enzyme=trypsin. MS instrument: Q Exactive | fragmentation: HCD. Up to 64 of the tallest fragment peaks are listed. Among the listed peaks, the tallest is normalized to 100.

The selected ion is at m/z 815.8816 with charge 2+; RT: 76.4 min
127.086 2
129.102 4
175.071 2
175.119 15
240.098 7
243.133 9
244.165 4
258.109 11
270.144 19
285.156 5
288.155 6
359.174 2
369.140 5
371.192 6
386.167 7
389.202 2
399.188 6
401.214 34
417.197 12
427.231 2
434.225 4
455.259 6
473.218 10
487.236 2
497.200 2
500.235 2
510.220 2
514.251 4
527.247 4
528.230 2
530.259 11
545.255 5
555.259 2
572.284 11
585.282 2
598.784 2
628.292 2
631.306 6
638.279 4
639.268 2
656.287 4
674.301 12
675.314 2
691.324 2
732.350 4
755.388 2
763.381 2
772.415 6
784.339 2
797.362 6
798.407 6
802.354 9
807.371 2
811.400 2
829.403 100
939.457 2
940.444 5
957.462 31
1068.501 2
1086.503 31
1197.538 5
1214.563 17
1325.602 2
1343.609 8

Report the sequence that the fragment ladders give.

A precursor at m/z 815.8816 with charge 2+ means a neutral mass of 1629.749 Da.

Start at 19.018 (water plus a proton) and follow the y series from the C-terminus:
y1 175.119: +156.101 = R
y3 401.214: +226.095 = a gap that fits E + P (order open)
y4 530.259: +129.045 = E
y5 631.306: +101.047 = T
y6 732.350: +101.044 = T
y7 829.403: +97.053 = P
y8 957.462: +128.059 = Q
y9 1086.503: +129.041 = E
y10 1214.563: +128.060 = Q
y11 1343.609: +129.046 = E
Last y ion to MH+: 287.15 = a gap that fits M + R, or T + W (order open)

The b series goes from the N-terminus, and its starting value is a proton (1.007):
b2 175.071: +174.064 = tentatively S + S
b3 288.155: +113.084 = L/I
b4 417.197: +129.042 = E
b5 545.255: +128.058 = Q
b6 674.301: +129.046 = E
b7 802.354: +128.053 = Q

These singly charged ions give only part of the sequence: <174.064>LEQEQPTTE<226.095>R. L is written for L/I.

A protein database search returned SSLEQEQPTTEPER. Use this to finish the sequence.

The gap of 174.064 is SS, calculated 174.064.
The gap of 226.095 is PE, calculated 226.095.
Whole peptide: calculated 1629.748 Da, measured 1629.749.

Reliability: confident
Identified fragments: 175.071 -> b2 | 175.119 -> y1 | 240.098 -> int EQ-H2O | 243.133 -> int LE | 258.109 -> int EQ | 270.144 -> b3-H2O | 288.155 -> b3 | 371.192 -> int LEQ | 386.167 -> int QEQ | 389.202 -> a4 | 399.188 -> b4-H2O | 401.214 -> y3 | 417.197 -> b4 | 500.235 -> int LEQE | 527.247 -> b5-H2O | 528.230 -> b5-NH3 | 530.259 -> y4 | 545.255 -> b5 | 598.784 -> y10-H2O 2+ | 631.306 -> y5 | 656.287 -> b6-H2O | 674.301 -> b6 | 732.350 -> y6 | 784.339 -> b7-H2O | 802.354 -> b7 | 807.371 -> prec-NH3 2+ | 811.400 -> y7-H2O | 829.403 -> y7 | 939.457 -> y8-H2O | 940.444 -> y8-NH3 | 957.462 -> y8 | 1068.501 -> y9-H2O | 1086.503 -> y9 | 1197.538 -> y10-NH3 | 1214.563 -> y10 | 1325.602 -> y11-H2O | 1343.609 -> y11